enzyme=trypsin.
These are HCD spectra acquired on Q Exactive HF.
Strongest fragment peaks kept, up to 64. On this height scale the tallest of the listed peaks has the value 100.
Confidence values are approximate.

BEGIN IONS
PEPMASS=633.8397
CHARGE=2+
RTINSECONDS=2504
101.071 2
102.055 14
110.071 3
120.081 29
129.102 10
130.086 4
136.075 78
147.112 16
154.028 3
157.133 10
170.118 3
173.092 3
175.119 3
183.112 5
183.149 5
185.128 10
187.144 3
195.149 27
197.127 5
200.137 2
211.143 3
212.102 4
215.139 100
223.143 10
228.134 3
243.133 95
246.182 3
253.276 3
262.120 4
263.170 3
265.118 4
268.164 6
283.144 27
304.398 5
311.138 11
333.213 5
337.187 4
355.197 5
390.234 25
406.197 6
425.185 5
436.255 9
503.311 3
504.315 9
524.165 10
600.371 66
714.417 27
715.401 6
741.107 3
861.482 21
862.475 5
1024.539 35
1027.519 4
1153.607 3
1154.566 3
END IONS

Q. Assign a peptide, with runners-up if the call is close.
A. LEYFNPLGSVK 0.99

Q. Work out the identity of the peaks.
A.
ion	m/z
y(1)	147.112
y(2)	246.182
y(3)	333.213
y(4)	390.234
y(6)	600.371
y(7)	714.417
y(8)	861.482
y(9)	1024.539
b(2)	243.133
b(3)	406.197
y(1)-H2O	129.102
y(1)-NH3	130.086
a(2)	215.139
internal PL-CO	183.149
internal PL	211.143
internal NP	212.102
internal FN	262.120
internal PLG	268.164
internal YF-CO	283.144
internal YF	311.138
internal PLGS	355.197
internal YFN	425.185
imm(E)	102.055
imm(F)	120.081
imm(Y)	136.075